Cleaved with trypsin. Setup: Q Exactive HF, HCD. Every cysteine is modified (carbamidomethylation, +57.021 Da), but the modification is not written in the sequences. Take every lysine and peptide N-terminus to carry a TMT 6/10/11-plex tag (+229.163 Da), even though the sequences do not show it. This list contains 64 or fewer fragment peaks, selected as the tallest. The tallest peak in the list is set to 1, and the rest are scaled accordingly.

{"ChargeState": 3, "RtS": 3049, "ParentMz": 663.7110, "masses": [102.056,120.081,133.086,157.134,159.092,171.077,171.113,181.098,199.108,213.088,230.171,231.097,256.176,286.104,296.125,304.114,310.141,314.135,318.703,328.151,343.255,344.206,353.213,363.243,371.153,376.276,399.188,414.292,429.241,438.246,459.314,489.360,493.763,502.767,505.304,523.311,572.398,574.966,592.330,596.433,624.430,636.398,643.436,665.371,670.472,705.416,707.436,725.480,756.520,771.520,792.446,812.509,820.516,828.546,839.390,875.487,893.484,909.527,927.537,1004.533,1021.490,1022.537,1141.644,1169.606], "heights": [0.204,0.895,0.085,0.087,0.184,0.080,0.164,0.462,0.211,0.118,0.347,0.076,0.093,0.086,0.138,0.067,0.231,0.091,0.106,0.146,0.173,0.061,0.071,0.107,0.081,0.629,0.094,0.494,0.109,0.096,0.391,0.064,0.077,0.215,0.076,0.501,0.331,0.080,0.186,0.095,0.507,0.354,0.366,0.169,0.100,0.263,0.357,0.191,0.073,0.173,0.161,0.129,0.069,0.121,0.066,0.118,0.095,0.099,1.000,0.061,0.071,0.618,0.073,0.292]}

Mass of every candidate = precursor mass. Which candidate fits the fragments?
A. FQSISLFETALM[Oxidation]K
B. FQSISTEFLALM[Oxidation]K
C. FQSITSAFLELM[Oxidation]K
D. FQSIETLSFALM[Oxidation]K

Answer: B (FQSISTEFLALM[Oxidation]K). Series b and y, matched ions: 9 for A, 13 for B, 8 for C and 8 for D.

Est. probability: 99%
Fragment annotation: y1 at 376.276, y2 at 523.311, y3 at 636.398, y3(2+) at 318.703, y4 at 707.436, y5 at 820.516, b2 at 505.304, b3 at 592.330, b4 at 705.416, b5 at 792.446, b6 at 893.484, b7 at 1022.537, b8 at 1169.606, y2-CH4SO at 459.314, y3-CH4SO at 572.398, y4-CH4SO at 643.436, y5-CH4SO at 756.520, b6-H2O at 875.487, b7-H2O at 1004.533, immonium E at 102.056, immonium F at 120.081, whole tag at 230.171